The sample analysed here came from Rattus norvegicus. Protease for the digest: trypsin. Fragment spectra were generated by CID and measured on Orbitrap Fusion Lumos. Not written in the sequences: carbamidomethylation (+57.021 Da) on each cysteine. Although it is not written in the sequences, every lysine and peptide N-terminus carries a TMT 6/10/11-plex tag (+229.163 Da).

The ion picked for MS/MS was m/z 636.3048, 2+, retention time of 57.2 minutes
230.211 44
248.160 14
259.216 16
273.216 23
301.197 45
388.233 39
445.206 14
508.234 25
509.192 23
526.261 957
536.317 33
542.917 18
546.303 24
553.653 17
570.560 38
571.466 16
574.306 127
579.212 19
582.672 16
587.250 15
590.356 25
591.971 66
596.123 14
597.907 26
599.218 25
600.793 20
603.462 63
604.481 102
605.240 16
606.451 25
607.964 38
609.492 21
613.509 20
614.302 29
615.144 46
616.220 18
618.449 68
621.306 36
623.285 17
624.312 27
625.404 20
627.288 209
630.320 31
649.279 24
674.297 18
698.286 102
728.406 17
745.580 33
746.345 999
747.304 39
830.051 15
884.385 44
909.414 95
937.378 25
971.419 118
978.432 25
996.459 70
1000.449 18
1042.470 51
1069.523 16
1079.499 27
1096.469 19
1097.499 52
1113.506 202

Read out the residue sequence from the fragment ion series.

Neutral mass 1270.595 Da (precursor m/z 636.3048, 2+).

y series, read from the C-terminus, beginning at water plus a proton (19.018):
y? 526.261: +507.243 = a gap of unknown composition
y? 884.385: +358.124 = a gap of unknown composition
y? 971.419: +87.034 = S
MH+ minus the last y ion: 300.18 = A with the terminal +229.16

b ions: N-terminus first, starting mass one proton (1.007):
b1 301.197: +300.190 = A with the terminal +229.16
b2 388.233: +87.036 = S
b? 574.306: +186.073 = a mass that would fit W, or A + D, or E + G
b? 746.345: +172.039 = a mass that would fit D + G
b? 909.414: +163.069 = Y
b? 996.459: +87.045 = S
b? 1097.499: +101.040 = T
From the final b ion to the whole peptide (MH+ minus water): 156.09 = R

These steps get as far as AS[186.073 Da][172.039 Da]YSTR, leaving the gaps open.

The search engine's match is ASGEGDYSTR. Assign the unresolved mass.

186.073 Da is GE, whose residues add up to 186.064.
172.039 Da is GD, whose residues add up to 172.048.
Calculated mass 1270.599 Da; observed 1270.595 Da.

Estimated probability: 99%
Peak annotations:
a1 273.22
b1 301.20
b2 388.23
y4-H2O 508.23
y4 526.26
a4 546.30
b4 574.31
y5-H2O 623.29
prec-H2O++ 627.29
y6 698.29
b6 746.35
y8 884.39
b7 909.41
y9 971.42
b8-H2O 978.43
b8 996.46
b9-H2O 1079.50
b9 1097.50